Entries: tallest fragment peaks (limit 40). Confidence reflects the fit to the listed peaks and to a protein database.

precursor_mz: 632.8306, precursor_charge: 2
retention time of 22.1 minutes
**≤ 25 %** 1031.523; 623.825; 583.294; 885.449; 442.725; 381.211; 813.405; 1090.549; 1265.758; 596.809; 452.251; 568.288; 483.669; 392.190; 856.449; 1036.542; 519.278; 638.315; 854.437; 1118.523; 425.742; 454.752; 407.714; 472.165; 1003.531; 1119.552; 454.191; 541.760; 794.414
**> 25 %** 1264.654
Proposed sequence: VEELRGEAFSK (high)
Chemical formula: C55H89N15O19; Theoretical neutral mass: 1263.6459 Da; Precursor error: +0.6 ppm; Cleavages seen: 7 of 10; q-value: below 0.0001; Species: Caulobacter vibrioides; Observed mass: 1263.647 Da; Residues whose order the peaks leave open: E3-L4, G6-E7, S10-K11
Fragment annotation:
1264.654  p
1031.523  b9
623.825  p-H2O^2+
583.294  y10^2+
442.725  b8^2+
381.211  y3
813.405  b7
452.251  y4
1036.542  y9
638.315  y6
794.414  y7

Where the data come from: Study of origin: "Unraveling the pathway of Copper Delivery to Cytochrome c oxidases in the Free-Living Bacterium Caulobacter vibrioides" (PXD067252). Derived from Caulobacter vibrioides NA1000. Sample conditions: strain: NA1000; material: whole cells. The digesting enzyme was trypsin. Acquired on timsTOF Pro.